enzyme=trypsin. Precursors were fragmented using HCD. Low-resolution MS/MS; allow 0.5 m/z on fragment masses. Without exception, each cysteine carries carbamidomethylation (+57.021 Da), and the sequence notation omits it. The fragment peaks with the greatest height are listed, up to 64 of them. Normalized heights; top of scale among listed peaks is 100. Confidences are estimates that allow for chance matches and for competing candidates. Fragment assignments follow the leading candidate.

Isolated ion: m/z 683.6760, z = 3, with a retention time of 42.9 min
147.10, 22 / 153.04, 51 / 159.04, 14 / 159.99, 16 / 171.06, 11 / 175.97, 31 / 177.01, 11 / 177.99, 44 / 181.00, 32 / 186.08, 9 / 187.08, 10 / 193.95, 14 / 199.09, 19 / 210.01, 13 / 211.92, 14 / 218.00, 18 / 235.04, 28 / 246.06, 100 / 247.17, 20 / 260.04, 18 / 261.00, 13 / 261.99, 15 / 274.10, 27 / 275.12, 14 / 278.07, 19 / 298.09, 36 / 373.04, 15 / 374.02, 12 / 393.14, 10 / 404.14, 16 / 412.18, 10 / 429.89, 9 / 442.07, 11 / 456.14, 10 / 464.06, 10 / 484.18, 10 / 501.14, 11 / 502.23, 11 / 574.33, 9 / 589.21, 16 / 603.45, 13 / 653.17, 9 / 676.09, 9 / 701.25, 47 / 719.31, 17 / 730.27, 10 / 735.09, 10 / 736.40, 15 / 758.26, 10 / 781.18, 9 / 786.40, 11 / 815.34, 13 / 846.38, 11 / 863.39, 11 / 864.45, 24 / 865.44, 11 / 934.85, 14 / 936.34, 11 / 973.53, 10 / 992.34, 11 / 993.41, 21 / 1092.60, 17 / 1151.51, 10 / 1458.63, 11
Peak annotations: y1 +K at 147.10, y2 +A at 218.00, y3 +W at 404.14, y6 +PEA at 701.25, y7 +N at 815.34, y9 2+ +GK at 501.14, y13 at 1458.63, y13 2+ at 730.27, y14 2+ +L at 786.40, y17 2+ +PTV at 934.85, b1 +[Carbamyl]-H at 181.00, b2 +P at 278.07, b6 at 719.31, b2-H2O at 260.04, a1 at 153.04, imm W at 159.04
Best match: [Carbamyl]-HPTVLQNTDGKNPEAWAK (medium, 80%); else something unlisted (very low, 20%)